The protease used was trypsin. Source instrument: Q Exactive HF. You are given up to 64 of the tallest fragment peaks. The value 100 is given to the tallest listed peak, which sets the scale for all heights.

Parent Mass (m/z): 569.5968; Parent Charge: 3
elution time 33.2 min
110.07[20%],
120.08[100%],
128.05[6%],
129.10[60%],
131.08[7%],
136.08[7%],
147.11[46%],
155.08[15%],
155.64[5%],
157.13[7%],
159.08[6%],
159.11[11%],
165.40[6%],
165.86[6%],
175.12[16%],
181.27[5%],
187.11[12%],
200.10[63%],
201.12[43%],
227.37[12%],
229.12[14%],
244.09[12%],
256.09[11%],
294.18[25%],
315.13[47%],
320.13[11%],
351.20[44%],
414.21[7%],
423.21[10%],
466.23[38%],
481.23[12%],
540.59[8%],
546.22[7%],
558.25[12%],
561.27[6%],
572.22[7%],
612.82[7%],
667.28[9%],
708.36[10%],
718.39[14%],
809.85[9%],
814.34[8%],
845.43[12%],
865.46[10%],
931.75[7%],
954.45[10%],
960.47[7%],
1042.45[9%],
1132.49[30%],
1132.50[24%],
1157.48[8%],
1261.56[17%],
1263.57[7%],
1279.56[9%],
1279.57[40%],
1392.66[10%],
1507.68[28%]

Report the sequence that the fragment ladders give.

The neutral mass of the precursor (m/z 569.5968, 3+) is 1705.769 Da.

We read the y series from the C-terminus, starting from water plus a proton (19.018):
y1 147.11: +128.09 = K
y2 294.18: +147.07 = F
y3 351.20: +57.02 = G
y4 466.23: +115.03 = maybe D
y6 708.36: +242.13 = a gap consistent with E + L/I, or K + N
y7 845.43: +137.07 = H
y8 960.47: +115.04 = D
y10 1132.50: +172.03 = a gap consistent with D + G
y11 1279.57: +147.07 = F
y12 1392.66: +113.09 = L/I
y13 1507.68: +115.02 = D
Gap between the last y ion and the whole peptide (MH+): 199.10 = a gap consistent with A + Q

b ladder from the N-terminus, baseline proton = 1.007:
b2 200.10: +199.09 = a gap consistent with A + Q
b3 315.13: +115.03 = D

From these steps alone: [199.09]DLF[172.03]DH[242.13][115.03]GFK. Mass does not tell L from I, so L stands for either.

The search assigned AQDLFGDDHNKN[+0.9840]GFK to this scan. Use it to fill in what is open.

199.09 Da is AQ, whose residues add up to 199.096.
172.03 Da is GD, whose residues add up to 172.048.
242.13 Da is NK, whose residues add up to 242.138.
115.03 Da is N[+0.9840], whose residues add up to 115.027.
The whole peptide comes to 1705.770 Da, against 1705.769 measured.

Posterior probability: 98%
Annotated peaks: [(120.08, "immonium F"), (200.10, "b2"), (129.10, "y1-H2O"), (315.13, "b3"), (147.11, "y1"), (351.20, "y3"), (201.12, "internal DL-CO"), (1279.57, "y11"), (466.23, "y4"), (1507.68, "y13"), (294.18, "y2"), (1132.50, "y10"), (110.07, "immonium H"), (1261.56, "y11-H2O"), (229.12, "internal DL"), (845.43, "y7"), (244.09, "internal QD"), (558.25, "b5-NH3"), (423.21, "y7++"), (708.36, "y6"), (1392.66, "y12"), (809.85, "y14-NH3++"), (960.47, "y8")]